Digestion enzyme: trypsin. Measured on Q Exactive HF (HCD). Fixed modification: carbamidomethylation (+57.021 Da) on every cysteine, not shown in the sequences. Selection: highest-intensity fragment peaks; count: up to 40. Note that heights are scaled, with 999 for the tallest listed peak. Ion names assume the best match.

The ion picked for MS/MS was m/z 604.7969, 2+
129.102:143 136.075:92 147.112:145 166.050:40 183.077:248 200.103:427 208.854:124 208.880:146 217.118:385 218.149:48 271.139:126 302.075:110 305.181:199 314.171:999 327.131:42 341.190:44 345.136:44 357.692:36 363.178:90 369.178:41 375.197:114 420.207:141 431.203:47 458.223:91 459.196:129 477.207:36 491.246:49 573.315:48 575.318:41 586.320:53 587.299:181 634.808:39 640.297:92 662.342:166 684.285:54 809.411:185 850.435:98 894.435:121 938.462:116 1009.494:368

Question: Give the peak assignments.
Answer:
147.112: y(1) +K
375.197: y(3) +NN
575.318: y(5) +SI
662.342: y(6) +S
809.411: y(7) +F
938.462: y(8) +E
1009.494: y(9) +A
200.103: b(2) +AQ
271.139: b(3) +A
129.102: y(1)-H2O
183.077: b(2)-NH3

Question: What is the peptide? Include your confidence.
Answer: AQAEFSSINNK [0.99]

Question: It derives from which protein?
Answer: Multidrug ABC transporter permease/ATP-binding protein (BSQ49_08980, A0A3Q8CXY5, Liquorilactobacillus hordei), residues 189 to 199.

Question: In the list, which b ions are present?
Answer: b2 and b3.

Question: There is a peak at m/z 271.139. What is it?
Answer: m/z 271.139 is b(3): the first 3 residues (AQA), charge 1+.